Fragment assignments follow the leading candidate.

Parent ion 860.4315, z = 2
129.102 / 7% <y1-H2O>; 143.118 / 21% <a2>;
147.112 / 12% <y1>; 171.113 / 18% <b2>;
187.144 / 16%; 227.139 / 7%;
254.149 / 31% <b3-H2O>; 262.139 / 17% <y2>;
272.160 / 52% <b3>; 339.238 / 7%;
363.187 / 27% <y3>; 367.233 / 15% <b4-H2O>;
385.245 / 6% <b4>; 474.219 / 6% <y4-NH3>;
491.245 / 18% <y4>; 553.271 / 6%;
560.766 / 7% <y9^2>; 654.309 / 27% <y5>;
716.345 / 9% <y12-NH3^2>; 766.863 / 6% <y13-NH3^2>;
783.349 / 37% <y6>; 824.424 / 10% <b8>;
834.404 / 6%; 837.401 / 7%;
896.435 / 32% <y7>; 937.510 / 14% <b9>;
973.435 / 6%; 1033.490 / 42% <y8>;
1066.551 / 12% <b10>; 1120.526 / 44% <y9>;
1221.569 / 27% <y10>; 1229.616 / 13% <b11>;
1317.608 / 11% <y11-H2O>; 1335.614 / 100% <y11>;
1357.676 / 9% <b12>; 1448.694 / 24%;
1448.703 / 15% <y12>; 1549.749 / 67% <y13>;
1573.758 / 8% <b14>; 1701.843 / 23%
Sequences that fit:
1. GITINTSHIEYQTDK	firm, 99%
Formula: C74H118N20O27; Precursor error: +0.5 ppm; Share of listed intensity explained: 88%; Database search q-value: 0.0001; From protein: Elongation factor Tu (tuf, P64028); Protein's organism: Staphylococcus aureus; Residues the ladder does not order: G1-I2

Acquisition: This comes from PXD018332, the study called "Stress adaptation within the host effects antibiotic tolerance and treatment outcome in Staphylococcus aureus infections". Source species: Staphylococcus aureus. Insoluble protein fraction digested with trypsin by microwave-assisted digestion (60°C, 30 min), dried, dissolved in 0.1% formic acid; nanoAcquity UPLC coupled to Q Exactive, HCD fragmentation. Conditions of this sample: extract: insoluble protein fraction, trypsin digest. Proteins were subjected to digestion with trypsin. The instrument used was Q Exactive.